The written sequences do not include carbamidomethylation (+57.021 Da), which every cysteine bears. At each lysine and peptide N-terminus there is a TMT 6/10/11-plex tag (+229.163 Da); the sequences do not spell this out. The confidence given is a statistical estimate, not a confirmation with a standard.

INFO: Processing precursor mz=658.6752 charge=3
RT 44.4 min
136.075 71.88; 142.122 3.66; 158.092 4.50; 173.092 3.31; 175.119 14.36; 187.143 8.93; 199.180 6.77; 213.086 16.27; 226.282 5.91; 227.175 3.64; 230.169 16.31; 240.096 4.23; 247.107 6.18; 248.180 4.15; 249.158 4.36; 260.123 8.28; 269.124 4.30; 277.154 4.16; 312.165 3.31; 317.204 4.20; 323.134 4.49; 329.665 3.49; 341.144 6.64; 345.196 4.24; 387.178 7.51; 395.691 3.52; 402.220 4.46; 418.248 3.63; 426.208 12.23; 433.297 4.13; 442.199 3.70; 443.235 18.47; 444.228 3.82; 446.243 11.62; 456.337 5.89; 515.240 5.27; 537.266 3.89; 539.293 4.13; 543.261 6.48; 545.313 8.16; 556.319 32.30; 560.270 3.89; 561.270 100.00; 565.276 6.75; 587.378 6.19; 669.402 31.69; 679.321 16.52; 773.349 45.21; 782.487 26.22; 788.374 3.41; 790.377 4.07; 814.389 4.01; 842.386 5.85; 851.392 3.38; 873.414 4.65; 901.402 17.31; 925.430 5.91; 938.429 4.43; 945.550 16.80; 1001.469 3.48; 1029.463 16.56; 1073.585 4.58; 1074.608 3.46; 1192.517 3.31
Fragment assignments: 175.119 is y1+ +R; 443.235 is y4+ +NT(-h2o)A; 556.319 is y5+ +L; 669.402 is y6+ +I; 782.487 is y7+ +L; 945.550 is y8+ +Y; 317.204 is b1+ +S; 446.243 is b2+ +E; 561.270 is b3+ +D; 773.349 is b5+ +PD; 901.402 is b6+ +Q; 1029.463 is b7+ +Q; 158.092 is y1-NH3+; 312.165 is y3-NH3+; 426.208 is y4-NH3+; 539.293 is y5-NH3+; 543.261 is b3-H2O+; 418.248 is a2+; 873.414 is a6+; 1001.469 is a7+; 199.180 is int LI-CO; 213.086 is int DP; 227.175 is int LI; 249.158 is int YL-CO; 269.124 is int NT(-h2o)A; 277.154 is int YL; 341.144 is int PDQ; 136.075 is imm Y; 230.169 is cleaved tag
Candidate: SEDPDQQYLILNT(-h2o)AR
ID confidence: fairly high, 85%
Next best: none
Mass error: -1.0 ppm
Matched intensity: 74%
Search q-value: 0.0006
Protein match: Vacuolar protein sorting-associated protein 35 (VPS35, Q96QK1)
Species: Homo sapiens
Measured neutral mass: 1973.004 Da
Residues the ladder does not order: P4-D5, N12-A14

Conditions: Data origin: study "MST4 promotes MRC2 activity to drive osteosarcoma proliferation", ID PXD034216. Organism of origin: Homo sapiens. Sample conditions: strain: SaOS-2; material: osteosarcoma cells; tmt mix: MST4 overexpression and empty vector control, three replicates each. Protease for the digest: trypsin. Spectra were acquired by HCD fragmentation; the instrument was Orbitrap Fusion.